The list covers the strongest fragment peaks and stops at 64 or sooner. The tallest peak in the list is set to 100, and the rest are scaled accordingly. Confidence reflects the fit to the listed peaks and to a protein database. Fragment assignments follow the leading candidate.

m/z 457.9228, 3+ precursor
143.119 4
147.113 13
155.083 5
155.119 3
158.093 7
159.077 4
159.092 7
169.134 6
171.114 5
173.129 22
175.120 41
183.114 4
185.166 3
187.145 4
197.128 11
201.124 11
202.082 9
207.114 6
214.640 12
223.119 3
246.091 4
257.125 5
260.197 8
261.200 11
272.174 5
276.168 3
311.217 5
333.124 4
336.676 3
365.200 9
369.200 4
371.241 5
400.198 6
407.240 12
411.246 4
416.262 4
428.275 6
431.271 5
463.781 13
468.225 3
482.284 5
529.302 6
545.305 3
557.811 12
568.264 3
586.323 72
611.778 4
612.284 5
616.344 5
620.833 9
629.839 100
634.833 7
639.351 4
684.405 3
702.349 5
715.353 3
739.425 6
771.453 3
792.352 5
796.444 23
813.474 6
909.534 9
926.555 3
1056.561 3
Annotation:
m/z 175.120: y_1
m/z 371.241: y_3
m/z 813.474: y_8
m/z 407.240: y_8²⁺
m/z 926.555: y_9
m/z 463.781: y_9²⁺
m/z 529.302: y_10²⁺
m/z 557.811: y_11²⁺
m/z 586.323: y_12²⁺
m/z 629.839: y_13²⁺
m/z 201.124: b_2
m/z 158.093: y_1-NH3
m/z 739.425: y_7-NH3
m/z 796.444: y_8-NH3
m/z 909.534: y_9-NH3
m/z 620.833: y_13-H2O²⁺
m/z 183.114: b_2-H2O
m/z 173.129: a_2
m/z 143.119: int. LG-CO
m/z 169.134: int. PV-CO
m/z 171.114: int. LG
m/z 197.128: int. PV
m/z 202.082: int. SGG
m/z 246.091: int. GGM
m/z 333.124: int. SGGM
Top candidate: LSGGMLGGATRPVR
How sure: confident, 99%
Runners-up: none
Modified residues: none
Elemental formula: C57H102N20O17S
Matched intensity: 67%
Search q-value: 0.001
Observed mass: 1370.747 Da

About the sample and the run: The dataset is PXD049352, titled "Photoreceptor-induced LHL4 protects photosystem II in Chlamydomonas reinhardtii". The sample was obtained from Chlamydomonas reinhardtii. Enzyme: trypsin. Mass spectrometer used: Orbitrap Exploris 480.